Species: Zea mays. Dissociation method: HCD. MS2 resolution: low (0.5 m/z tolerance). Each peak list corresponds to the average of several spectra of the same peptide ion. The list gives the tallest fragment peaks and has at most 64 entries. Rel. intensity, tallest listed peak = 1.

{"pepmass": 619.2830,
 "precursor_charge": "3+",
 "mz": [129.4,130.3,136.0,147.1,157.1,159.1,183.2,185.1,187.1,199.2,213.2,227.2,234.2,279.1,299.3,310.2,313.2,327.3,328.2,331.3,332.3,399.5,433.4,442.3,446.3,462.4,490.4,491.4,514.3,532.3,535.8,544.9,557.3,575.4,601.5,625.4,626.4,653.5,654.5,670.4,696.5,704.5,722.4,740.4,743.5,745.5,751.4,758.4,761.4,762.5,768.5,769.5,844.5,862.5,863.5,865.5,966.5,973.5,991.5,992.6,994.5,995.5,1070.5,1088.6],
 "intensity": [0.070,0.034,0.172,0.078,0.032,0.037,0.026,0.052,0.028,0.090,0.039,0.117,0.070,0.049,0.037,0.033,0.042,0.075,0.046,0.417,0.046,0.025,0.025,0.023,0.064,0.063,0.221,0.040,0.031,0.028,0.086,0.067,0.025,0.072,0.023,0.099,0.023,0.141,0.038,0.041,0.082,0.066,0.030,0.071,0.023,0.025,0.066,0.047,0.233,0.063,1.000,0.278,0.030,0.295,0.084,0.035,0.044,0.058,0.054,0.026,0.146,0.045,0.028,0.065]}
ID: RAVYYDPETGEEDPSK, very strong
Calculated mass: 1854.8272 Da
Matched intensity: 77%
Peak identities:
ion	m/z
y1	147.1
y2	234.2
y3	331.3
y4	446.3
y5	575.4
y6	704.5
y7	761.4
y8	862.5
y9	991.5
y10	1088.6
y10^2	544.9
b3	327.3
b4	490.4
b5	653.5
b6	768.5
b7	865.5
b8	994.5
y3-18	313.2
y5-18	557.3
y7-18	743.5
y9-18	973.5
y10-18	1070.5
y10-18^2	535.8
b6-17	751.4
a3	299.3
a5	625.4
immonium Y	136.0
b4 13C	491.4
b5 13C	654.5
y7 13C	762.5
b6 13C	769.5
y8 13C	863.5
y9 13C	992.6
b8 13C	995.5